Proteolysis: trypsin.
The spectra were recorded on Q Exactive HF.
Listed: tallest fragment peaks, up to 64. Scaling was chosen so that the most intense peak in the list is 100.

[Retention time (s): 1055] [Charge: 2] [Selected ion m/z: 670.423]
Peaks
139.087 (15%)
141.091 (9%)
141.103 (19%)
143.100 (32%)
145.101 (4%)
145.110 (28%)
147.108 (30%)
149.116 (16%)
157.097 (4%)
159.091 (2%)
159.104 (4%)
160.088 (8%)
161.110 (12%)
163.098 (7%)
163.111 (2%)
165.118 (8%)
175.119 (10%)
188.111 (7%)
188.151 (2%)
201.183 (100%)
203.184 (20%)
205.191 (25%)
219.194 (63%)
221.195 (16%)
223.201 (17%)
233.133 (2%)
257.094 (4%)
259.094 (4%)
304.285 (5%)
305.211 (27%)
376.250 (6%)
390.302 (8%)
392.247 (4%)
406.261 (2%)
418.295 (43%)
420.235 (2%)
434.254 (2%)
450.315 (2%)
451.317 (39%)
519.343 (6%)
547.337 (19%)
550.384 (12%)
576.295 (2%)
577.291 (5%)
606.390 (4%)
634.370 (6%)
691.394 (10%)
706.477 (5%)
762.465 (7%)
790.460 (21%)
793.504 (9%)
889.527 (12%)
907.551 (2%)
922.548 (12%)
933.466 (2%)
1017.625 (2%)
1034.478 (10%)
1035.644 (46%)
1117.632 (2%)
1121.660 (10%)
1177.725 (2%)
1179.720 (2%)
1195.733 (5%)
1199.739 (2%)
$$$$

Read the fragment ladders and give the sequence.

Since the precursor at m/z 670.423 has charge 2+, its neutral mass is 1338.831 Da.

y series, C-terminal end first, starting from the mass of water plus a proton (19.018):
y1 451.317: +432.299 = K(+304.21)
y2 550.384: +99.067 = V
y 706.477: +156.093 = a gap consistent with R, or G + V
y 793.504: +87.027 = S
y 922.548: +129.044 = E
From the last y ion to the intact peptide (MH+): 417.29 = L/I with the terminal +304.21

b ladder from the N-terminus, baseline proton = 1.007:
b1 418.295: +417.288 = L/I with the terminal +304.21
b2 547.337: +129.042 = E
b3 634.370: +87.033 = S
b4 691.394: +57.024 = G
b5 790.460: +99.066 = V
b6 889.527: +99.067 = V
How far from the last b ion to MH+ minus water? 432.30 = K(+304.21)

The spectrum matches [+304.2054]-LESGVVK[+304.2054], whose calculated mass is 1338.833 Da. Caveat: nothing in these steps tells L from I.

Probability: 0.99
Fragment matches:
- 305.211: intact tag
- 390.302: a1+
- 418.295: b1+
- 451.317: y1+
- 519.343: a2+
- 547.337: b2+
- 550.384: y2+
- 634.370: b3+
- 691.394: b4+
- 706.477: y4+
- 762.465: a5+
- 790.460: b5+
- 793.504: y5+
- 889.527: b6+
- 922.548: y6+